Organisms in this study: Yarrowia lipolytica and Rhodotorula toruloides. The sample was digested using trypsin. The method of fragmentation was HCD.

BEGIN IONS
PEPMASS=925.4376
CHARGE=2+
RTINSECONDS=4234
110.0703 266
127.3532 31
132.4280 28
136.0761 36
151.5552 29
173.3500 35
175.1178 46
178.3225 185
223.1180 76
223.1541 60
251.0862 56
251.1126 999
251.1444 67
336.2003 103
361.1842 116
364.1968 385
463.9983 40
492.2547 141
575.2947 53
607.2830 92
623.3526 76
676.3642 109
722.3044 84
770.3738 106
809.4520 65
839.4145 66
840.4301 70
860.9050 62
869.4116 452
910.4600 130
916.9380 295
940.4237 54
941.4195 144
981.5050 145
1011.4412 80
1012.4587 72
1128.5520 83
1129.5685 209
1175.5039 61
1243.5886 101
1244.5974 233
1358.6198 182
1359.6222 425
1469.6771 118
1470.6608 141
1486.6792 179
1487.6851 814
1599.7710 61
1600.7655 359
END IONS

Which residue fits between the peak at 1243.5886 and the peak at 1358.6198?
That is a gap of 115.0312, so it matches aspartate (D) (residue mass 115.0269).

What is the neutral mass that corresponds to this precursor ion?
1848.861 Da, obtained as 2 × (m/z − 1.00728).

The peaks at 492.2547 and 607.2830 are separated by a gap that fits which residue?
With a residue mass of 115.0269, aspartate (D) matches the gap of 115.0283.

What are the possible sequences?
#1 [Acetyl]-AHIQDDFAAYTTIGER | 99%

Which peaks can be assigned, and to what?
immonium H: 110.0703
immonium Y: 136.0761
y1: 175.1178
a2: 223.1180
b2: 251.1126
a3: 336.2003
y3: 361.1842
b3: 364.1968
b4: 492.2547
b5: 607.2830
y6: 676.3642
b6: 722.3044
y7: 839.4145
y8: 910.4600
precursor-NH3^2: 916.9380
b8: 940.4237
y9: 981.5050
b9: 1011.4412
y10: 1128.5520
y11: 1243.5886
y12: 1358.6198
y13-NH3: 1469.6771
y13: 1486.6792
y14: 1599.7710

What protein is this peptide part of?
PCI domain-containing protein (FGENESH: predicted gene_6.287, A0A0K3CCL8, Rhodotorula toruloides), residues 2 to 17; it is shared, with other genes numbering 1.